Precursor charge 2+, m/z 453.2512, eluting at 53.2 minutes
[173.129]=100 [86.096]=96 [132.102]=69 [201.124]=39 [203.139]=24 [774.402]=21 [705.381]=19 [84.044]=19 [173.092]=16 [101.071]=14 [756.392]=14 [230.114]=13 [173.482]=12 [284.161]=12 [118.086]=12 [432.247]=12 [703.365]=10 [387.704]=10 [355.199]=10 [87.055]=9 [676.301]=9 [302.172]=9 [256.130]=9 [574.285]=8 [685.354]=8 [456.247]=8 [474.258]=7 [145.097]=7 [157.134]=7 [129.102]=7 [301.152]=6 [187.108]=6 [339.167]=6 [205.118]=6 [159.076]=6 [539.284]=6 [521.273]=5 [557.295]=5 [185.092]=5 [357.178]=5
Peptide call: SITATTQAL - 99%
Modifications: none | Elemental formula: C38H68N10O15 | Theoretical neutral mass: 904.4866 Da | Bond coverage: 5 of 8 | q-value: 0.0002
Peak labels:
- y_1+, 132.102
- y_2+, 203.139
- y_4+, 432.247
- y_7+, 705.381
- b_2+, 201.124
- b_3+, 302.172
- b_5+, 474.258
- b_7+, 703.365
- b_8+, 774.402
- b_3-H2O+, 284.161
- b_4-H2O+, 355.199
- b_5-H2O+, 456.247
- b_6-H2O+, 557.295
- b_7-H2O+, 685.354
- b_8-H2O+, 756.392
- a_2+, 173.129
- int TA-CO, 145.097
- int TA, 173.092
- int TQ, 230.114
- int TQA, 301.152
- imm Q-NH3, 84.044
- imm L/I, 86.096
- imm Q, 101.071

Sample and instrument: The origin of the sample is Homo sapiens. Experimental condition: run type: fraction series; strain: SK-N-MC expressing HLA-A*02:01; material: cells; health: Ewing sarcoma; treatment: interferon gamma; dose: 100 IU/mL; time: 24 h; extract: HLA class I peptides (bb7.2 immunoprecipitation); fraction: 4. Peptides analyzed as is, no protease digest. For these measurements the instrument was Orbitrap Fusion and fragmentation was done by HCD.